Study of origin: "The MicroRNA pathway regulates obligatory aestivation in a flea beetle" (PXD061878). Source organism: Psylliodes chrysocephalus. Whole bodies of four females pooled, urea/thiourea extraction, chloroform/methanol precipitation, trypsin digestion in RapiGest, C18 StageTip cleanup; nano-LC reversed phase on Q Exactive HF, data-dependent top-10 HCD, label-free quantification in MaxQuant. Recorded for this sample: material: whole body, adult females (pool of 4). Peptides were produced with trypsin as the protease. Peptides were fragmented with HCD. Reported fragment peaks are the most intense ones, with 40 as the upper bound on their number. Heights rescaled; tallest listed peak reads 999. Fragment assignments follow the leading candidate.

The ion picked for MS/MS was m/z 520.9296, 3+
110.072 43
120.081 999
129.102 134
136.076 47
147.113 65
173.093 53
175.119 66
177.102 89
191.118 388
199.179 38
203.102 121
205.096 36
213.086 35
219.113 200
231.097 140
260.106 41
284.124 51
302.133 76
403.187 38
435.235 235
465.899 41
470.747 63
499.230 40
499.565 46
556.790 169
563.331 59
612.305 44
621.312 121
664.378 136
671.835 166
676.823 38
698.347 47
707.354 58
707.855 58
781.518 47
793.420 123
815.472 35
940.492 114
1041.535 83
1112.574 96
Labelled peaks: y1 +R (175.119) | y3 +PY (435.235) | y4 +K (563.331) | y5 +T (664.378) | y6 +E (793.420) | y7 +F (940.492) | y7++ (470.747) | y8 +T (1041.535) | y9 +A (1112.574) | y9++ (556.790) | y10++ +E (621.312) | y11++ +T (671.835) | y12++ +A (707.354) | b2 +FA (219.113) | b11++ (612.305) | y12-H2O++ (698.347) | a2 (191.118) | AT internal (173.093) | TE-CO internal (203.102) | TE-H2O internal (213.086) | TE internal (231.097) | ATE-H2O internal (284.124) | ATE internal (302.133) | imm(F) (120.081) | imm(Y) (136.076) | y12++ iso1 (707.855)
Candidate: FATEATFETKPYR (prob. 99%)
Molecular formula: C72H105N17O22; Calculated monoisotopic mass: 1559.7620 Da; Matched intensity: 84%; Bonds covered: 12 of 12; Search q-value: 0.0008; Protein match: Pyruvate dehydrogenase E1 component subunit alpha (PSYICH_LOCUS2013, A0A9P0CGI7); Protein positions: 29-41; Organism: Psylliodes chrysocephalus